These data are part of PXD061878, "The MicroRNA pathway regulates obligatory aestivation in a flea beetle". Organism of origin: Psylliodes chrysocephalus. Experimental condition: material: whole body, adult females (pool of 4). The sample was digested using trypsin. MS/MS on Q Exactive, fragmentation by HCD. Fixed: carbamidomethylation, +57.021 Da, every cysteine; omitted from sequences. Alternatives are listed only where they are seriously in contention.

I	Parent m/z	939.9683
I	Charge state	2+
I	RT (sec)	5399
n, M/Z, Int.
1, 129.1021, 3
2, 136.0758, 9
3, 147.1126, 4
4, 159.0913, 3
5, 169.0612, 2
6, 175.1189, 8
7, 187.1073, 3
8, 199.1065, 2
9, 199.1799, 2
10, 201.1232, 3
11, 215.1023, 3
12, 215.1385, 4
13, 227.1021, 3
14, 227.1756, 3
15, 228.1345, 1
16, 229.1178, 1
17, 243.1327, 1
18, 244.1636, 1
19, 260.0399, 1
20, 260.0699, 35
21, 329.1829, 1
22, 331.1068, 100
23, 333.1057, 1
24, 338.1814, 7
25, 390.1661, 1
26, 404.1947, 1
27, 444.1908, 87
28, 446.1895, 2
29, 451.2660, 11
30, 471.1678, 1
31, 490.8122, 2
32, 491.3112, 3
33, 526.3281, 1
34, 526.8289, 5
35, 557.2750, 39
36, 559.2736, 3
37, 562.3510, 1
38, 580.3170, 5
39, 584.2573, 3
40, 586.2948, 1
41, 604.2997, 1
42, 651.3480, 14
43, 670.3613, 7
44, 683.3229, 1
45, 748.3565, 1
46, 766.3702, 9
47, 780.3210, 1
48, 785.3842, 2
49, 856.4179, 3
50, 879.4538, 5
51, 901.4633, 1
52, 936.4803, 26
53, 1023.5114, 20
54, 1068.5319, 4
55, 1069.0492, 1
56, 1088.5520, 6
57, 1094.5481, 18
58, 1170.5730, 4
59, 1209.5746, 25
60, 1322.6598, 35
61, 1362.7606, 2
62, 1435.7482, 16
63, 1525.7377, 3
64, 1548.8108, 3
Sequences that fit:
#1 (fo)-CAALILDASGLDAELYR (fairly confident)
Intensity explained: 86% | Backbone bonds with an ion: 15 of 16 | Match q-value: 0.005 | Observed mass: 1877.922 Da
Matched peaks: 331.1068 [b_3+]; 444.1908 [b_4+]; 557.2750 [b_5+]; 1322.6598 [y_12+]; 260.0699 [b_2+]; 936.4803 [y_8+]; 1209.5746 [y_11+]; 1023.5114 [y_9+]; 1094.5481 [y_10+]; 1435.7482 [y_13+]; 651.3480 [y_5+]; 451.2660 [y_3+]; 766.3702 [y_6+]; 136.0758 [Imm-Y]; 175.1189 [y_1+]; 670.3613 [b_6+]; 338.1814 [y_2+]; 879.4538 [y_7+]; 580.3170 [y_4+]; 215.1385 [int. EL-CO]; 201.1232 [int. LD-CO]; 227.1756 [int. LI]; 856.4179 [b_8+]; 1548.8108 [y_14+]; 785.3842 [b_7+]; 199.1799 [int. LI-CO]; 229.1178 [int. LD]; 243.1327 [int. EL]; 329.1829 [int. ASGL]; 748.3565 [y_6-H2O+]